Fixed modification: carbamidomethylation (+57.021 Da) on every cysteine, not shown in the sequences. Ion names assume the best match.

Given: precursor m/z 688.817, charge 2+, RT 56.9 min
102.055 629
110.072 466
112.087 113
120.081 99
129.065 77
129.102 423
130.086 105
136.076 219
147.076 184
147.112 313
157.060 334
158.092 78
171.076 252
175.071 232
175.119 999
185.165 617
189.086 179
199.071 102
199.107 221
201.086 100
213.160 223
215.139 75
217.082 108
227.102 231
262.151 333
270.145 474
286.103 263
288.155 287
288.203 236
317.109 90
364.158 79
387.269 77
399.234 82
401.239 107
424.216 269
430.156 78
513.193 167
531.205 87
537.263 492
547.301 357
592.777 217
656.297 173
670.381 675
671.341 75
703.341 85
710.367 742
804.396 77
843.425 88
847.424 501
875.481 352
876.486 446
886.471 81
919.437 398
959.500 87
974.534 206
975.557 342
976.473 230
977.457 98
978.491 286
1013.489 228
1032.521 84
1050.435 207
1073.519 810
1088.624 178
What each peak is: 175.119 is y1, 387.269 is y3, 547.301 is y4, 710.367 is y5, 847.424 is y6, 424.216 is y6++, 976.473 is y7, 1073.519 is y8, 537.263 is y8++, 175.071 is b2, 158.092 is y1-NH3, 592.777 is y9-H2O++, 157.060 is b2-H2O, 286.103 is b3-H2O, 147.076 is a2, 102.055 is imm E, 110.072 is imm H, 112.087 is imm R-NH3, 136.076 is imm Y
Assignment: SSEPEHYCLVR 99%
PTMs: only the fixed ones
Theoretical neutral mass: 1375.6190 Da
Backbone bonds with an ion: 8 of 10
Protein match: Inositol-trisphosphate 3-kinase A (Itpka, Q8R071)
Taxon: Mus musculus
Observed mass: 1375.619 Da
Order not fixed by the main ion series: L9-V10

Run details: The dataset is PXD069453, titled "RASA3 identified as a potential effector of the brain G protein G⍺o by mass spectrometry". Sampled organism(s): Mus musculus. Conditions of this sample: material: whole brain lysate immunoprecipitate; treatment: anti-Gαo IP, GDP; dose: 100 µM nucleotide; extract: gel plug in-gel tryptic digest. Protease used: trypsin. Recorded on Q Exactive Plus.